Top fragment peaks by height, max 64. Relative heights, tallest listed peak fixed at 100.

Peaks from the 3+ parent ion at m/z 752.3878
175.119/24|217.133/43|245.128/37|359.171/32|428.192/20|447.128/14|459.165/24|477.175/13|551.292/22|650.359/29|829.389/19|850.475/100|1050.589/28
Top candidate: C[Carbamidomethyl]TNTISGIPFNSISLVNVYR
Confidence: 90%
Other candidates: none in contention
Modifications: carbamidomethylation on C1
Theoretical neutral mass: 2254.1416 Da
Precursor mass error: -0.0 ppm
Bonds covered: 6 of 19
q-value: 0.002
Species: Mus musculus
Observed mass: 2254.142 Da
Order not shown by the fragments: C1-T4, I5-N11, S12-I13, S14-L15, N17-Y19
Interpreted peaks: 175.119 = y1 | 217.133 = internal PF-CO | 245.128 = internal PF | 359.171 = internal PFN | 459.165 = b4-H2O | 477.175 = b4 | 551.292 = y4 | 650.359 = y5 | 829.389 = b8-H2O | 850.475 = y7 | 1050.589 = y9

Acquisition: The sample is from Mus musculus. Citrated plasma diluted, heparin affinity chromatography, 2 M NaCl eluate adsorbed on StrataClean beads, on-bead trypsin digestion, yeast enolase spike; nanoLC C18 2 h gradient, Q Exactive top10 data-dependent acquisition, Top3 label-free quantification. Recorded for this sample: strain: CD1; material: plasma; extract: heparin-bound fraction; health: normal pancreas. Digestion enzyme: trypsin. Mass spectrometer: Q Exactive.